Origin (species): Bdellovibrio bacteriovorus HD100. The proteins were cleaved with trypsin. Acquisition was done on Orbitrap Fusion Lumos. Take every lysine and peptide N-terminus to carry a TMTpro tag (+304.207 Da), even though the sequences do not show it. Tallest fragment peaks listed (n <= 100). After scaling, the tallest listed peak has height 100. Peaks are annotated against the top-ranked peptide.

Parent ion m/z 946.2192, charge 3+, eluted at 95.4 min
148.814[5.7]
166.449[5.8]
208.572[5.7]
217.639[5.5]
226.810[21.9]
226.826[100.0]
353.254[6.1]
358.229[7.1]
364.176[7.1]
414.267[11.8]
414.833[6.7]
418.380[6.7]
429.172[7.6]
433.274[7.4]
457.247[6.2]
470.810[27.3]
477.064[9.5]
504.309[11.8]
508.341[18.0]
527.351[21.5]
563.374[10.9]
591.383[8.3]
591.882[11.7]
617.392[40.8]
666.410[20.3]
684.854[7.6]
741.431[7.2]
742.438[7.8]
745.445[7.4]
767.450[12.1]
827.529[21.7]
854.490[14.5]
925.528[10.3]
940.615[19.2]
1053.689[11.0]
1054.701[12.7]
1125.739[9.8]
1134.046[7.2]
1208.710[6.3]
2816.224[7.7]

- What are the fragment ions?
  - 433.274: b1
- 504.309: b2
- 508.341: y2
- 591.383: y3-H2O
- 617.392: b3
- 666.410: y4
- 767.450: y5
- 827.529: b5
- 854.490: y6
- 925.528: y7
- 940.615: b6
- 1053.689: b7
- 1054.701: b7 13C
- 1208.710: y10

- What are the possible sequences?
  QALPILLAGANDFIGLASTGTGK
Estimated confidence: 0.99

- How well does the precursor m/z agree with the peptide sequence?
  A theoretical m/z of 946.2191 puts the error at +0.1 ppm.

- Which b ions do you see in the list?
  b1, b2, b3, b5, b6 and b7.

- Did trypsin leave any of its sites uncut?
  Zero.

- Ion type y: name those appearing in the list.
  y2, y4, y5, y6, y7 and y10.